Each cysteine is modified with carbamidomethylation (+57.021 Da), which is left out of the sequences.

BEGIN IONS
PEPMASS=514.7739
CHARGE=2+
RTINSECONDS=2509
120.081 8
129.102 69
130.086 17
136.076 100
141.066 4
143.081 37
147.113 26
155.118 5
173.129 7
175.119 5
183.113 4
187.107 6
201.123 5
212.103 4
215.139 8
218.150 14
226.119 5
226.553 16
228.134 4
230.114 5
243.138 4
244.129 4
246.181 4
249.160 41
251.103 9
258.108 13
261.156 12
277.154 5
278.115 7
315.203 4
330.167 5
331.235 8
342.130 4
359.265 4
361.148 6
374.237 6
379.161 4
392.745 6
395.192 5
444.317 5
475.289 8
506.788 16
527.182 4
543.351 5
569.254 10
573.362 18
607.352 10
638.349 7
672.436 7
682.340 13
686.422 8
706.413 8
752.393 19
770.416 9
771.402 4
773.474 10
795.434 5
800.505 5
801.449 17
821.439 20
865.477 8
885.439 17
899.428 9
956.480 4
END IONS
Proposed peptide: YLNYTLNK
Estimated probability: 0.99
Mods: none | Molecular formula: C48H73N11O14 | Mass error: -0.6 ppm | Explained intensity: 44% | Bonds covered: 7 of 7 | Organism: Fervidobacterium pennivorans | Order not fixed by the main ion series: none
Annotated peaks: imm(Y) 136.076 | y1-H2O+ 129.102 | a2+ 249.160 | y1+ 147.113 | y6+ 752.393 | y1-NH3+ 130.086 | y2+ 261.156 | y7+ 865.477 | y4+ 475.289 | y5+ 638.349 | y3+ 374.237 | NYT-H2O internal 361.148 | b2+ 277.154 | y2-NH3+ 244.129 | NYT internal 379.161
Probable second peptide in the scan: AADYTM(+15.99)LVK/2 at m/z 514.26, with b2+ 143.081 | y2+ 246.181 | b3+ 258.108 | y3+ 359.265 | y5+ 607.352 | y6+ 770.416 | y7+ 885.439 | y8+ 956.480

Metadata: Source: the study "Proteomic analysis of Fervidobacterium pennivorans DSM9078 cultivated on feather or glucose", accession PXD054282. Biological source: Fervidobacterium pennivorans DSM 9078. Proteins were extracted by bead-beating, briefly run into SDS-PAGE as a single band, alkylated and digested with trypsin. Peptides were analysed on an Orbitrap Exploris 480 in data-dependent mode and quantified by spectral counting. Conditions of this sample: strain: DSM 9078; genome: CP003260. Proteolysis: trypsin. The experiment used Orbitrap Exploris 480 as its mass spectrometer.